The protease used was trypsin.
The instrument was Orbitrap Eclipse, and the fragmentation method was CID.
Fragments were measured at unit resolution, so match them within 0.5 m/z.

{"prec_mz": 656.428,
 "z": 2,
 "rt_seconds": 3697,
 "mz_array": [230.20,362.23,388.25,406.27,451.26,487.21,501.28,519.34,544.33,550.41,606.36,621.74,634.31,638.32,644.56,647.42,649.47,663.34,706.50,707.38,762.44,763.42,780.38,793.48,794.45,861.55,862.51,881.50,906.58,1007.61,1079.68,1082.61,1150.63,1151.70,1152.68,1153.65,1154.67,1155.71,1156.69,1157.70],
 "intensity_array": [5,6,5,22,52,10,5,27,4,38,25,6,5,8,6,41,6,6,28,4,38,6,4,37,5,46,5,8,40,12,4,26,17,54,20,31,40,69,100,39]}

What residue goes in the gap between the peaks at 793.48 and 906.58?
A difference of 113.10 is observed; it matches leucine or isoleucine (L/I), residue mass 113.08.

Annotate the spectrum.
451.26: y1+ | 550.41: y2+ | 649.47: y3+ | 706.50: y4+ | 793.48: y5+ | 906.58: y6+ | 406.27: b1+ | 519.34: b2+ | 606.36: b3+ | 663.34: b4+ | 762.44: b5+ | 861.55: b6+ | 388.25: y5-H2O++ | 501.28: b2-H2O+ | 647.42: precursor-H2O++ | 707.38: y4+ isotope | 763.42: b5+ isotope | 794.45: y5+ isotope | 862.51: b6+ isotope

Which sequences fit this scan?
(+304.21)-TLSGVVK(+304.21)
Posterior probability: 0.99
Lower-ranked matches: n/a

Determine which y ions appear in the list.
y1, y2, y3, y4, y5 and y6.